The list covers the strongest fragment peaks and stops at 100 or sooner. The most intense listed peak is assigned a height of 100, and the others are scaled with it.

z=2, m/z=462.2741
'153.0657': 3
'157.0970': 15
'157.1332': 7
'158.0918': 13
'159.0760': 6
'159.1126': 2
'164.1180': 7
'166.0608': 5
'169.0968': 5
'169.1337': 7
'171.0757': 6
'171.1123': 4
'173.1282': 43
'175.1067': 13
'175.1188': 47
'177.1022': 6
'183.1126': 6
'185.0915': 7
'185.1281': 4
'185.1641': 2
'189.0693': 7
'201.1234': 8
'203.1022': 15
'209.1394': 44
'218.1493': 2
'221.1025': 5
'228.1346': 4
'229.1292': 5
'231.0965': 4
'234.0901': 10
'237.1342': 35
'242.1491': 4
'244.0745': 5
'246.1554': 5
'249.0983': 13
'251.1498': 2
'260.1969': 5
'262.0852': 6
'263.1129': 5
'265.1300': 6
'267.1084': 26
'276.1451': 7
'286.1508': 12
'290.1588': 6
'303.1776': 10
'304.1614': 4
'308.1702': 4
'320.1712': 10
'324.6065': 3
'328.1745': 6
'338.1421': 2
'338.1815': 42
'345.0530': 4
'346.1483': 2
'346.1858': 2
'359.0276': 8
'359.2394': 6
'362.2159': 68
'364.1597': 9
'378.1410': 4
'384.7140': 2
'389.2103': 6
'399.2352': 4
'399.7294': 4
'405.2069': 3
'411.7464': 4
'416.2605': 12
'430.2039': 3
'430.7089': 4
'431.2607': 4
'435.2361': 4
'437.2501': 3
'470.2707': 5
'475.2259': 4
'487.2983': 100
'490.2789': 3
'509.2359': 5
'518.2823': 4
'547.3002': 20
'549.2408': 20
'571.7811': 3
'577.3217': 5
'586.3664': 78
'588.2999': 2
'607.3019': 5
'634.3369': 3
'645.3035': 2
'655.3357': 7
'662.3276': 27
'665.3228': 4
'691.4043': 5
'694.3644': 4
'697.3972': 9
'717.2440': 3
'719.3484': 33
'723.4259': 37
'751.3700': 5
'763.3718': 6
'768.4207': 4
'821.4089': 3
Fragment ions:
175.12  y1 +R
246.16  y2 +A
303.18  y3 +G
416.26  y4 +L
487.30  y5 +A
586.37  y6 +V
723.43  y7 +H
362.22  y7^2
411.75  y8^2 +V
201.12  b2 +TV
338.18  b3 +H
437.25  b4 +V
158.09  y1-NH3
229.13  y2-NH3
286.15  y3-NH3
399.24  y4-NH3
470.27  y5-NH3
183.11  b2-H2O
320.17  b3-H2O
490.28  b5-H2O
173.13  a2
157.13  internal-AL-CO
171.11  internal-VA
185.13  internal-AL
209.14  internal-VH-CO
237.13  internal-VH
242.15  internal-ALG
308.17  internal-HVA
Candidate: TVHVALGAR [very strong]
PTMs: none
Chemical formula: C40H70N14O11
Monoisotopic mass: 922.5348 Da
Mass error: -1.3 ppm
Backbone bonds with an ion: 8 of 8
Protein match: 3-dehydroquinate synthase (aroB, Q5LSX9)
Position in protein: 4-12
Protein's organism: Ruegeria pomeroyi
Precursor neutral mass: 922.534 Da

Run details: The study's record names Alteromonas macleodii and Ruegeria pomeroyi DSS-3. Experimental condition: strain: DSS-3; material: cells; medium: acetate. Enzyme used for proteolysis: trypsin. Measured on Orbitrap Fusion.